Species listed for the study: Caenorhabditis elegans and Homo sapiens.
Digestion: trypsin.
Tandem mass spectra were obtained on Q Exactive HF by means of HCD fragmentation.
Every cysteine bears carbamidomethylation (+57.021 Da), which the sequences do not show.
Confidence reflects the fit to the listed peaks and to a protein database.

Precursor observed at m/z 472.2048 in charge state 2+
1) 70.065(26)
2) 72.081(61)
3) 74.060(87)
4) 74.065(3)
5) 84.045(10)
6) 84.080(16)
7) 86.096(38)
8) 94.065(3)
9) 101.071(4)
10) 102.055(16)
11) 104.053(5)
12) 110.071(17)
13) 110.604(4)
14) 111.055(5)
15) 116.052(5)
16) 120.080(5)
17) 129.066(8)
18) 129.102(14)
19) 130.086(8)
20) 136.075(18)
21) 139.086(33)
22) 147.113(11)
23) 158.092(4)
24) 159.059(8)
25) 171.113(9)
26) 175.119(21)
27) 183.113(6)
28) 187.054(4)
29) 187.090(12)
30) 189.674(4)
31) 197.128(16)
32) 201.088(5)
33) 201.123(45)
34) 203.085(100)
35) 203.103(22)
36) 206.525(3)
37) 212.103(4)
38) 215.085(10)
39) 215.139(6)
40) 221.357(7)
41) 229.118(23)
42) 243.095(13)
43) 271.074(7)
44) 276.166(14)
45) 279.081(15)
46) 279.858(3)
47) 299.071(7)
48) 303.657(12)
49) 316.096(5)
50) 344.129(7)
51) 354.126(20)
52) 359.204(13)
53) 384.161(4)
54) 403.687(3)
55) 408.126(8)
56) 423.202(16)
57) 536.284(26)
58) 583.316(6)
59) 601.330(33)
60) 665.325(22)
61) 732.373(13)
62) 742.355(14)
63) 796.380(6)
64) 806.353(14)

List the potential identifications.
M[Oxidation]MEIM[Oxidation]TR
P(correct): 95%
Could also be: MM[Oxidation]EIM[Oxidation]TR - 5%

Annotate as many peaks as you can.
175.119: y(1); 276.166: y(2); 423.202: y(3); 536.284: y(4); 665.325: y(5); 796.380: y(6); 279.081: b(2); 408.126: b(3); 158.092: y(1)-NH3; 359.204: y(3)-CH4SO; 601.330: y(5)-CH4SO; 732.373: y(6)-CH4SO; 215.085: b(2)-CH4SO; 344.129: b(3)-CH4SO; 74.060: imm. T; 84.045: imm. E-H2O; 86.096: imm. L/I; 102.055: imm. E; 104.053: imm. M

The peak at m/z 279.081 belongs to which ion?
m/z 279.081 corresponds to b(2), i.e. the first 2 residues (MM), charge 1+.

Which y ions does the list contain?
y1, y2, y3, y4, y5 and y6.

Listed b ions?
b2 and b3.